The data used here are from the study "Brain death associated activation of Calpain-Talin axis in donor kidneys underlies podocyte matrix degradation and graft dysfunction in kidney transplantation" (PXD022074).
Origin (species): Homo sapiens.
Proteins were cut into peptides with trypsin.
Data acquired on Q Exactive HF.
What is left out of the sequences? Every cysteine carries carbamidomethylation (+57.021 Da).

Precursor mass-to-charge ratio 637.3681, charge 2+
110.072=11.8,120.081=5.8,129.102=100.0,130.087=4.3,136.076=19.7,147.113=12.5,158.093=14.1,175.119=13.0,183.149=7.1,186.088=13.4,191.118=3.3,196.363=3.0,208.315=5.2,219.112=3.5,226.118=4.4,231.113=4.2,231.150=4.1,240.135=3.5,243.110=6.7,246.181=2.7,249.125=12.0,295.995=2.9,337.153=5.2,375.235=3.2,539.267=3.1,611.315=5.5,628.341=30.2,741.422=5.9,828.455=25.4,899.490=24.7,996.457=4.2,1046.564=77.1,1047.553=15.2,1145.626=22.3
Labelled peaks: 175.12 y1, 628.34 y5, 741.42 y6, 828.46 y7, 899.49 y8, 1046.56 y9, 1145.63 y10, 375.24 b3, 158.09 y1-NH3, 611.32 y5-NH3, 191.12 int. FA-CO, 219.11 int. FA, 226.12 int. PQ, 120.08 Imm-F
Sequence: KVFASLPQVER
Estimated confidence: 99%
Modified residues: none; Elemental formula: C58H96N16O16; Monoisotopic mass: 1272.7190 Da; Error: +2.1 ppm; Backbone bonds with an ion: 7 of 10; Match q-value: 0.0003; Species: Homo sapiens; Neutral mass: 1272.722 Da